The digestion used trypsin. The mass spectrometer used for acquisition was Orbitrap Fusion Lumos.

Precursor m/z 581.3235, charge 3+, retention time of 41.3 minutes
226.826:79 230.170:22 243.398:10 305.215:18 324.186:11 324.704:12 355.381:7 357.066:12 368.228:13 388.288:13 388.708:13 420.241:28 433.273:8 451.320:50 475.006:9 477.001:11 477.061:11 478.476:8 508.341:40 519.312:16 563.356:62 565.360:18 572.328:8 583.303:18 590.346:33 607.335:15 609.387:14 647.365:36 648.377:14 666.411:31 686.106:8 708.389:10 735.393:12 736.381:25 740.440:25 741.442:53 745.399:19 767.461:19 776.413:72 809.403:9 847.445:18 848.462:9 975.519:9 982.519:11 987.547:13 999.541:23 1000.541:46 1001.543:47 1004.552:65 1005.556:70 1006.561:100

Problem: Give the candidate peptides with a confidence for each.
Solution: (+304.21)-DVAGQ(+0.98)AQTGTGK(+304.21), probability 0.99

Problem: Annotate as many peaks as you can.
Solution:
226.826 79 ?
230.170 22 ?
243.398 10 ?
305.215 18 whole tag
324.186 11 ?
324.704 12 y4-H2O++
355.381 7 ?
357.066 12 ?
368.228 13 ?
388.288 13 ?
388.708 13 ?
420.241 28 b1
433.273 8 ?
451.320 50 y1
475.006 9 ?
477.001 11 ?
477.061 11 ?
478.476 8 ?
508.341 40 y2
519.312 16 b2
563.356 62 ?
565.360 18 ?
572.328 8 b3-H2O
583.303 18 ?
590.346 33 b3
607.335 15 ?
609.387 14 y3
647.365 36 b4
648.377 14 ?
666.411 31 y4
686.106 8 ?
708.389 10 ?
735.393 12 ?
736.381 25 ?
740.440 25 ?
741.442 53 ?
745.399 19 ?
767.461 19 y5
776.413 72 b5
809.403 9 ?
847.445 18 b6
848.462 9 ?
975.519 9 b7
982.519 11 ?
987.547 13 ?
999.541 23 ?
1000.541 46 ?
1001.543 47 ?
1004.552 65 ?
1005.556 70 ?
1006.561 100 ?